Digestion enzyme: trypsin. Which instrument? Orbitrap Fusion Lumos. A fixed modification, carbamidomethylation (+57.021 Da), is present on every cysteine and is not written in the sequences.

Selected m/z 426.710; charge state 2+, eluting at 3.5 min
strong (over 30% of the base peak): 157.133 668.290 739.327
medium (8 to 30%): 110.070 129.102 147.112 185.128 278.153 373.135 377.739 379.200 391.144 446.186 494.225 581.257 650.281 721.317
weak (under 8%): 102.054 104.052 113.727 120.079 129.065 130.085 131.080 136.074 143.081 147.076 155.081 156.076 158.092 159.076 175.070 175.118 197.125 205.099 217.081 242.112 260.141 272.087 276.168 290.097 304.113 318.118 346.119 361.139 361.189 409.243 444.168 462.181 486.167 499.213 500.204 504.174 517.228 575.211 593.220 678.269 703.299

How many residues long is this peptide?
Its length is 8 residues.

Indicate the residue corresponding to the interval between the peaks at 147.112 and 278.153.
Observed difference: 131.041. Matching residue: methionine (M). Residue mass: 131.040.

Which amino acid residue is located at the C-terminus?
Lysine [K].

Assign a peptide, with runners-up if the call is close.
LASSDTMK, probability 99%

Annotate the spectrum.
104.052 M immonium
129.102 y1-H2O
130.085 y1-NH3
131.080 internal AS-CO
147.076 internal SS-CO
147.112 y1
157.133 a2
159.076 internal AS
175.070 internal SS
185.128 b2
217.081 internal DT
260.141 y2-H2O
272.087 internal SSD-H2O
278.153 y2
290.097 internal SSD
304.113 internal SDT
361.189 y3-H2O
379.200 y3
391.144 internal SSDT
494.225 y4
581.257 y5
650.281 y6-H2O
668.290 y6
721.317 y7-H2O
739.327 y7

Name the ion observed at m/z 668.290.
For m/z 668.290, the assignment is y6: the last 6 residues (SSDTMK), charge 1+.

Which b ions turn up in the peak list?
b2.

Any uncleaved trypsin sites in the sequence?
No.

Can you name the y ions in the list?
y1, y2, y3, y4, y5, y6 and y7.